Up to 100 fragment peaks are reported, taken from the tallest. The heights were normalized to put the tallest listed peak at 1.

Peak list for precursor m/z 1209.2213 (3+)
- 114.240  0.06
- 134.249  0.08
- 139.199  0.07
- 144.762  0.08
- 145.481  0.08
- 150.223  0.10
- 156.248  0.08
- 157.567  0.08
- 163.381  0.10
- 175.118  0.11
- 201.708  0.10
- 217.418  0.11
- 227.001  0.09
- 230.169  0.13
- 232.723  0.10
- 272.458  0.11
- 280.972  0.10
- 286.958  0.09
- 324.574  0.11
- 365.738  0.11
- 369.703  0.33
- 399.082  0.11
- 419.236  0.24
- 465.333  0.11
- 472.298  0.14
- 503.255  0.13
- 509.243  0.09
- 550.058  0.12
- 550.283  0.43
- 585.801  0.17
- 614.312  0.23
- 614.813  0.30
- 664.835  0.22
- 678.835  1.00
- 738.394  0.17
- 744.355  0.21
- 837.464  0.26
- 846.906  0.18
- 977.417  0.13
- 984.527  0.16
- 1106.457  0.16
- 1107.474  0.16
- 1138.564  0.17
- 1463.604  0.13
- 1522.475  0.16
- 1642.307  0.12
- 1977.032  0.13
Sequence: [TMT6plex]-LEHEVFDAGEMFGIMQVEEVEEESEGEAAR, probability 0.90
Chemical formula: C152[13C]4H238N37[15N]O57S2
Precursor error: -0.5 ppm
Matched intensity: 58%
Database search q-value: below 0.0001
Protein: Tubulin--tyrosine ligase-like protein 12 SET-like domain-containing protein (TTLL12, A0ABI7ZRJ5)
Residues: 56-85
Residues whose order the peaks leave open: L1-E2, H3-E4, F12-V17, E18-V20, E22-E25, G26-A29
Ion assignments: y1 (175.118), cleaved tag (230.169), b4^2+ (369.703), b5^2+ (419.236), b2 (472.298), y5 (503.255), b7^2+ (550.283), b8^2+ (585.801), b9^2+ (614.312), b9^2+ isotope (614.813), b10^2+ (678.835), b4 (738.394), b11^2+ (744.355), b5 (837.464), y9 (977.417), b6 (984.527), y10 (1106.457), y13 (1463.604)

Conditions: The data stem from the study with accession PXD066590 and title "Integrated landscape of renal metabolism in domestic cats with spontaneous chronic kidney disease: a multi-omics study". The specimen is from Felis catus. Conditions of this sample: material: kidney cortex. The protein sample was treated with trypsin for digestion. Analysis was carried out on Orbitrap Fusion Lumos.